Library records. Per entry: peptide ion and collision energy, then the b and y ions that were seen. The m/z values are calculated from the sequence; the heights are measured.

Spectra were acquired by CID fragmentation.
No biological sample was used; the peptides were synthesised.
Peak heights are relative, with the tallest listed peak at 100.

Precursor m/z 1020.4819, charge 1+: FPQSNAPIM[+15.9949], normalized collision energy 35
(373.1870 3.0) = b3
(376.1901 31.0) = y3
(447.2272 14.0) = y4
(460.2191 2.0) = b4
(561.2701 3.0) = y5
(574.2620 9.0) = b5
(645.2991 100.0) = b6
(648.3021 8.0) = y6
(742.3519 2.0) = b7
(776.3607 8.0) = y7
(855.4359 48.0) = b8
(873.4135 10.0) = y8

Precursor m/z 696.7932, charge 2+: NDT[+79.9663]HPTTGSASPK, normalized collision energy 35
(244.1656 7.0) = y2
(331.1976 4.0) = y3
(411.0912 4.0) = b3
(423.2218 2.0) = y9++
(489.2667 2.0) = y5
(491.7513 18.0) = y10++
(531.6981 1.0) = b10++
(546.2882 6.0) = y6
(548.1501 18.0) = b4
(575.2141 2.0) = b11++
(582.2582 11.0) = y11++
(623.7404 1.0) = b12++
(639.7717 30.0) = y12++
(645.2028 4.0) = b5
(647.3359 100.0) = y7
(746.2505 1.0) = b6
(748.3835 5.0) = y8
(845.4363 92.0) = y9
(847.2982 1.0) = b7
(982.4952 10.0) = y10
(1062.3888 2.0) = b10
(1149.4208 5.0) = b11

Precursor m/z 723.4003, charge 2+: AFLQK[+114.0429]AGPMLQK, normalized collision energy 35
(219.1128 5.0) = b2
(275.1714 9.0) = y2
(332.1969 9.0) = b3
(372.7073 1.0) = y7++
(387.2189 1.0) = b6++
(388.2554 13.0) = y3
(460.2554 8.0) = b4
(493.7762 4.0) = y8++
(519.2960 3.0) = y4
(529.7762 2.0) = b9++
(557.8055 14.0) = y9++
(586.3182 3.0) = b10++
(614.3475 81.0) = y10++
(616.3487 48.0) = y5
(650.3475 8.0) = b11++
(673.3702 100.0) = y6
(687.8818 8.0) = y11++
(702.3933 39.0) = b5
(744.4073 80.0) = y7
(773.4304 43.0) = b6
(830.4519 27.0) = b7
(927.5047 1.0) = b8
(986.5452 48.0) = y8
(1058.5452 13.0) = b9
(1114.6038 12.0) = y9
(1171.6293 23.0) = b10
(1227.6877 4.0) = y10
(1299.6877 19.0) = b11

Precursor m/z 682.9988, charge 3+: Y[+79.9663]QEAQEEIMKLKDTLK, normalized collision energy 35
(361.2445 4.0) = y3
(372.0955 16.0) = b2
(423.2764 2.0) = y7++
(476.2715 2.0) = y4
(488.7966 4.0) = y8++
(501.1381 5.0) = b3
(545.3386 5.0) = y9++
(572.1752 3.0) = b4
(604.3665 3.0) = y5
(609.8599 4.0) = y10++
(665.7729 19.0) = b10++
(674.3812 26.0) = y11++
(700.2338 2.0) = b5
(717.4505 3.0) = y6
(738.4105 19.0) = y12++
(773.9291 28.0) = y13++
(829.2764 23.0) = b6
(838.4504 100.0) = y14++
(843.8759 9.0) = b13++
(845.5455 3.0) = y7
(894.3997 6.0) = b14++
(902.4797 3.0) = y15++
(950.9418 2.0) = b15++
(958.3190 2.0) = b7
(1202.4435 1.0) = b9

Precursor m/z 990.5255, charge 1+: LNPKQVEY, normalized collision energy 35
(453.2820 18.0) = b4
(538.2507 2.0) = y4
(581.3406 20.0) = b5
(666.3457 1.0) = y5
(680.4090 36.0) = b6
(763.3985 100.0) = y6
(809.4516 41.0) = b7
(877.4414 2.0) = y7

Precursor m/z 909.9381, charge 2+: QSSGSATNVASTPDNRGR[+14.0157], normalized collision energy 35
(360.1514 9.0) = b4
(402.2572 5.0) = y3
(447.1834 2.0) = b5
(494.2520 2.0) = y9++
(516.3001 100.0) = y4
(518.2205 3.0) = b6
(543.7861 2.0) = y10++
(600.8076 9.0) = y11++
(651.3315 4.0) = y12++
(686.8500 11.0) = y13++
(728.3798 10.0) = y6
(730.3660 6.0) = y14++
(733.3111 2.0) = b8
(758.8768 3.0) = y15++
(787.3637 1.0) = b16++
(802.3928 14.0) = y16++
(815.8745 7.0) = b17++
(829.4275 12.0) = y7
(832.3795 9.0) = b9
(845.9088 38.0) = y17++
(903.4166 18.0) = b10
(916.4595 2.0) = y8
(987.4966 7.0) = y9
(990.4487 1.0) = b11
(1086.5651 5.0) = y10
(1091.4963 5.0) = b12
(1188.5491 2.0) = b13
(1200.6080 1.0) = y11
(1303.5760 32.0) = b14
(1573.7201 2.0) = b16
(1630.7416 2.0) = b17

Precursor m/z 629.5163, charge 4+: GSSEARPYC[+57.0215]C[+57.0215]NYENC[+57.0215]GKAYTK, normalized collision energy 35
(471.2291 3.3) = y8++
(503.2150 6.7) = y12+++
(504.7138 6.7) = b9++
(535.7504 13.3) = y9++
(556.5585 6.7) = y13+++
(584.7291 46.7) = b10++
(588.2736 6.7) = b6
(610.9130 6.7) = y14+++
(617.2820 10.0) = y10++
(643.2639 13.3) = y15+++
(674.3035 13.3) = y11++
(695.2976 33.3) = y16+++
(718.9766 90.0) = y17+++
(754.3188 20.0) = y12++
(756.6349 3.3) = b19+++
(761.9908 33.3) = y18+++
(791.0015 100.0) = y19+++
(834.3342 3.3) = y13++
(964.3922 3.3) = y15++

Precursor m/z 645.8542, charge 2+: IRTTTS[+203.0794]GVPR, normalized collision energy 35
(270.1924 15.0) = b2
(272.1717 26.0) = y2
(371.2401 4.0) = y3
(428.2616 12.0) = y4
(472.2878 3.0) = b4
(558.7984 2.0) = b9++
(589.3122 19.0) = y9++
(718.3730 7.0) = y5
(819.4207 13.0) = y6
(863.4469 4.0) = b6
(920.4683 13.0) = y7
(1019.5367 100.0) = b8
(1021.5161 56.0) = y8
(1116.5895 20.0) = b9

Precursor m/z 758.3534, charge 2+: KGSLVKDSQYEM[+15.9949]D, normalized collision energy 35
(281.0802 100.0) = y2
(386.2398 6.2) = b4
(410.1228 12.5) = y3
(485.3082 62.5) = b5
(553.7957 12.5) = b10++
(573.1861 43.8) = y4
(613.4032 68.8) = b6
(618.3170 50.0) = b11++
(665.7952 18.8) = y11++
(691.8347 87.5) = b12++
(694.3059 18.8) = y12++
(701.2447 50.0) = y5
(728.4301 87.5) = b7
(788.2767 31.2) = y6
(815.4622 25.0) = b8
(903.3036 12.5) = y7
(943.5208 62.5) = b9
(1031.3986 62.5) = y8
(1106.5841 68.8) = b10
(1130.4670 25.0) = y9
(1235.6266 93.8) = b11
(1330.5831 6.2) = y11
(1387.6046 37.5) = y12